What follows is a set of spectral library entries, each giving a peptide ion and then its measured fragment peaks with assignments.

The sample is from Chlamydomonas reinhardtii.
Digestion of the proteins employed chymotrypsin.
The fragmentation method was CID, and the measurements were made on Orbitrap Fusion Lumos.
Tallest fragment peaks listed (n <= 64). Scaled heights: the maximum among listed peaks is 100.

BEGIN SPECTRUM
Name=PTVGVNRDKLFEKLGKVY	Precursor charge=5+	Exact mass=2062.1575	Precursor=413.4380
m/z,Abund,Annotation
132.102,3,
136.075,2,imm Y
171.112,2,a2
173.128,3,
182.081,2,y1
199.107,2,b2
221.128,2,
243.133,2,
249.123,7,
261.144,2,
290.178,4,y5^2
354.872,2,
355.196,2,b4
356.230,2,
360.876,2,b10^3
366.218,5,y9^3
370.551,5,
392.911,2,
393.232,2,
393.483,2,
395.977,1,
396.225,2,
400.482,2,
404.239,4,
404.437,6,
404.637,4,
406.631,1,
406.929,9,
420.222,2,b8^2
426.276,1,
426.778,3,
442.254,2,
442.504,2,
466.266,5,y4
467.021,9,
467.271,16,
471.277,5,
471.528,6,
475.780,15,
476.030,21,
476.802,1,
477.301,5,
484.268,6,b9^2
490.274,4,
490.804,16,
492.281,15,y8^2
492.533,8,
494.779,5,
495.029,8,
495.280,5,
495.945,6,
514.309,3,
529.313,1,
533.343,1,
533.843,10,
536.315,3,
537.306,2,y13^3
537.641,3,y13^3 isotope
548.822,2,y9^2
555.324,100,
579.348,2,y5
583.664,2,
589.336,17,y15^3
643.862,1,
END SPECTRUM
Probability: 99%